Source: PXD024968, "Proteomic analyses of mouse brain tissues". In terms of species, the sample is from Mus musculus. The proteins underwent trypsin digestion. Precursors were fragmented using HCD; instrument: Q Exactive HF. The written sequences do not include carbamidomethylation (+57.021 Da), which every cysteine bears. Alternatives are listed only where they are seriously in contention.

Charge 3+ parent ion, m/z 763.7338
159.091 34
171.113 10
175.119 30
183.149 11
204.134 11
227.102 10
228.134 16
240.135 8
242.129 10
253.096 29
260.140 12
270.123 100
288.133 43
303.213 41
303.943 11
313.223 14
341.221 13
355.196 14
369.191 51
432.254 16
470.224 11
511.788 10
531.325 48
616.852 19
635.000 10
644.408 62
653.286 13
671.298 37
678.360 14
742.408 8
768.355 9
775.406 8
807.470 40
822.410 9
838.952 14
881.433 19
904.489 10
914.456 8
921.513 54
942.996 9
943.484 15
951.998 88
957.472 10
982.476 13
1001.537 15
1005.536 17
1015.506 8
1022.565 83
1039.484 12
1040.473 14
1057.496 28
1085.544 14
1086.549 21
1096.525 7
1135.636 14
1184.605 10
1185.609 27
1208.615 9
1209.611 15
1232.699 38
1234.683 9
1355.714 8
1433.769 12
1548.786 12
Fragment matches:
y1	175.119
y2	303.213
y3	432.254
y4	531.325
y5	644.408
y6	807.470
y7	921.513
y8	1022.565
y8^2	511.788
y9	1135.636
y10	1232.699
y10^2	616.852
y13	1433.769
y14	1548.786
y15^2	838.952
y17^2	951.998
y17^3	635.000
y18^2	1001.537
b2	288.133
b10	1057.496
y7-17	904.489
y8-17	1005.536
y17-18^2	942.996
y17-17^2	943.484
b2-18	270.123
b3-18	369.191
b10-18	1039.484
b10-17	1040.473
a2	260.140
internal-PE	227.102
internal-PEK	355.196
internal-PEKD	470.224
W immonium	159.091
Assignment: WTVPEKDGGSPITNYIVEKR, 0.99
PTMs: none | Formula: C103H161N27O32 | Share of listed intensity explained: 71% | Protein: Titin (Ttn, A2ASS6) | Protein positions: 15893-15912 | Neutral mass: 2288.180 Da